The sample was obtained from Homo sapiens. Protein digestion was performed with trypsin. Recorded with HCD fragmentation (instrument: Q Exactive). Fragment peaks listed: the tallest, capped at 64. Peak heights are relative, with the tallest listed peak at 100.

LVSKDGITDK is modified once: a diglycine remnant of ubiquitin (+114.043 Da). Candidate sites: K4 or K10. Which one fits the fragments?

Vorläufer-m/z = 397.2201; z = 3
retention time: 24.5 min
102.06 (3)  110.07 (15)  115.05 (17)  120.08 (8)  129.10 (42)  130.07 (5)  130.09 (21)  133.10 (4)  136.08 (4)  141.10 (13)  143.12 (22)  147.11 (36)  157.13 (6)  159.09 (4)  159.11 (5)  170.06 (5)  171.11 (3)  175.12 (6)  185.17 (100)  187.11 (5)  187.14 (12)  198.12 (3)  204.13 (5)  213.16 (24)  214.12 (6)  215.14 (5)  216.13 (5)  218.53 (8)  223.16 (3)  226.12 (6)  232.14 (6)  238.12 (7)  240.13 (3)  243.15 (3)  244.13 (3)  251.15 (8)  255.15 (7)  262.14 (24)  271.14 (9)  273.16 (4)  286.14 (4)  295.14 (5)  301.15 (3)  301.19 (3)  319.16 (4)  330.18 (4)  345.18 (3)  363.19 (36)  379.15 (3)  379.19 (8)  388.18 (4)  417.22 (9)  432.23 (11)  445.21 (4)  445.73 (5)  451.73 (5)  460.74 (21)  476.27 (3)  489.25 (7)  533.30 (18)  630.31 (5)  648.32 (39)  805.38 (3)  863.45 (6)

The modification is located at K4, i.e. LVSK(gg)DGITDK. The site that agrees with y1 at 147.11, y3 at 363.19 and y6 at 648.32 is K4 and not K10.

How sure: secure, 99%
Peak identities: 185.17 a2 | 129.10 y1-H2O | 648.32 y6 | 147.11 y1 | 363.19 y3 | 213.16 b2 | 262.14 y2 | 143.12 internal GI-CO | 130.09 y1-NH3 | 533.30 y5 | 187.14 internal IT-CO | 489.25 y8^2+ | 159.11 internal VS-CO | 187.11 internal VS | 630.31 y6-H2O | 445.73 y7^2+ | 215.14 internal IT | 330.18 internal SK(gg) | 286.14 internal DGI | 445.21 internal SK(gg)D | 244.13 y2-H2O | 171.11 internal GI | 476.27 y4 | 345.18 y3-H2O